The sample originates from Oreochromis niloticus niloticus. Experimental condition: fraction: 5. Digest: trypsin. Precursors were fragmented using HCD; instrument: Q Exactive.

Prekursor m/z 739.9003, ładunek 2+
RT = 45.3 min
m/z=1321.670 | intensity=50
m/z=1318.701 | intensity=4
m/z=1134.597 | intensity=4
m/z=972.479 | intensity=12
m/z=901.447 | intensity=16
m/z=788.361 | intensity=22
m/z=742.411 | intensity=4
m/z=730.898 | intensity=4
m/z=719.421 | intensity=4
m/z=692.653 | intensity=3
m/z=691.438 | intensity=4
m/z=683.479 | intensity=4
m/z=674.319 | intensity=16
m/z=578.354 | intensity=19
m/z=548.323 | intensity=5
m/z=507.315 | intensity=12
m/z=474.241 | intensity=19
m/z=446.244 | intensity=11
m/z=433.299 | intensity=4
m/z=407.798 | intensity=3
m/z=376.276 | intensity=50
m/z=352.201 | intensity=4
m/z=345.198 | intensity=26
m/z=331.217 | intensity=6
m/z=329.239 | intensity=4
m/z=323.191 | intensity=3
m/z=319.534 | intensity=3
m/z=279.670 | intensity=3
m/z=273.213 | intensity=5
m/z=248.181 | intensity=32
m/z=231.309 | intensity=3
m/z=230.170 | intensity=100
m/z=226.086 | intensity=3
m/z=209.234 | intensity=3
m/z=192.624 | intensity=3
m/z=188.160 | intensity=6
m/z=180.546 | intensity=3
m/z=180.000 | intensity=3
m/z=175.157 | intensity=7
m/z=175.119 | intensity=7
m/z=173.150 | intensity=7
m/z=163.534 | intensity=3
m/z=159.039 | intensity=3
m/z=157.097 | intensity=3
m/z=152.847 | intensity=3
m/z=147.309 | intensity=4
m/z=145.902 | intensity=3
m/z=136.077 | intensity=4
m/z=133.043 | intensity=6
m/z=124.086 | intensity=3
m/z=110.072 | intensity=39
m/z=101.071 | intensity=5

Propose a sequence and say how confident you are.
(tmt)-DEAENLAMK(tmt), probability 99%

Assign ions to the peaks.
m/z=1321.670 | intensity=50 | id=n/a
m/z=1318.701 | intensity=4 | id=n/a
m/z=1134.597 | intensity=4 | id=y8+
m/z=972.479 | intensity=12 | id=b7+
m/z=901.447 | intensity=16 | id=b6+
m/z=788.361 | intensity=22 | id=b5+
m/z=742.411 | intensity=4 | id=n/a
m/z=730.898 | intensity=4 | id=precursor-H2O++
m/z=719.421 | intensity=4 | id=n/a
m/z=692.653 | intensity=3 | id=n/a
m/z=691.438 | intensity=4 | id=y4+
m/z=683.479 | intensity=4 | id=n/a
m/z=674.319 | intensity=16 | id=b4+
m/z=578.354 | intensity=19 | id=y3+
m/z=548.323 | intensity=5 | id=n/a
m/z=507.315 | intensity=12 | id=y2+
m/z=474.241 | intensity=19 | id=b2+
m/z=446.244 | intensity=11 | id=a2+
m/z=433.299 | intensity=4 | id=n/a
m/z=407.798 | intensity=3 | id=n/a
m/z=376.276 | intensity=50 | id=y1+
m/z=352.201 | intensity=4 | id=n/a
m/z=345.198 | intensity=26 | id=b1+
m/z=331.217 | intensity=6 | id=n/a
m/z=329.239 | intensity=4 | id=n/a
m/z=323.191 | intensity=3 | id=n/a
m/z=319.534 | intensity=3 | id=n/a
m/z=279.670 | intensity=3 | id=n/a
m/z=273.213 | intensity=5 | id=n/a
m/z=248.181 | intensity=32 | id=n/a
m/z=231.309 | intensity=3 | id=n/a
m/z=230.170 | intensity=100 | id=cleaved tag
m/z=226.086 | intensity=3 | id=n/a
m/z=209.234 | intensity=3 | id=n/a
m/z=192.624 | intensity=3 | id=n/a
m/z=188.160 | intensity=6 | id=n/a
m/z=180.546 | intensity=3 | id=n/a
m/z=180.000 | intensity=3 | id=n/a
m/z=175.157 | intensity=7 | id=n/a
m/z=175.119 | intensity=7 | id=n/a
m/z=173.150 | intensity=7 | id=n/a
m/z=163.534 | intensity=3 | id=n/a
m/z=159.039 | intensity=3 | id=n/a
m/z=157.097 | intensity=3 | id=n/a
m/z=152.847 | intensity=3 | id=n/a
m/z=147.309 | intensity=4 | id=n/a
m/z=145.902 | intensity=3 | id=n/a
m/z=136.077 | intensity=4 | id=n/a
m/z=133.043 | intensity=6 | id=n/a
m/z=124.086 | intensity=3 | id=n/a
m/z=110.072 | intensity=39 | id=n/a
m/z=101.071 | intensity=5 | id=n/a